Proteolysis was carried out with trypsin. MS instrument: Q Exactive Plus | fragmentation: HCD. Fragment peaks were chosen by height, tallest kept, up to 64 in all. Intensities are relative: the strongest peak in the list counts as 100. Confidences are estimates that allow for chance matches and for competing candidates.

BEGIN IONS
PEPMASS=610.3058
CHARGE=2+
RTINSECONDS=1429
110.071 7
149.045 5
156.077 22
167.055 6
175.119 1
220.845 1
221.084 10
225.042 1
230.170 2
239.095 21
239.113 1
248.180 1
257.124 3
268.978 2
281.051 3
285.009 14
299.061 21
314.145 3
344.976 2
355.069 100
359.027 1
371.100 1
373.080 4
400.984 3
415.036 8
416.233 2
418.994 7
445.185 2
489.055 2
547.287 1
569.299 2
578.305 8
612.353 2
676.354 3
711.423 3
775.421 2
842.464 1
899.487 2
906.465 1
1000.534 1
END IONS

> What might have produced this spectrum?
#1 [+229.1629]-ADM[+15.9949]IVMGTH, probability 0.99

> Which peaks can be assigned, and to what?
y1 156.08 | y2 257.12 | y3 314.15 | y4 445.19 | b2 416.23 | b4 676.35 | b5 775.42 | b6 906.47 | y2-H2O 239.11 | b4-CH4SO 612.35 | b5-CH4SO 711.42 | b6-CH4SO 842.46 | b7-CH4SO 899.49 | b8-CH4SO 1000.53 | precursor-CH4SO 2+ 578.31 | immonium H 110.07 | cleaved tag 230.17

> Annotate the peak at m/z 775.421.
The ion at m/z 775.421 is b5, corresponding to the first 5 residues (ADMIV), charge 1+.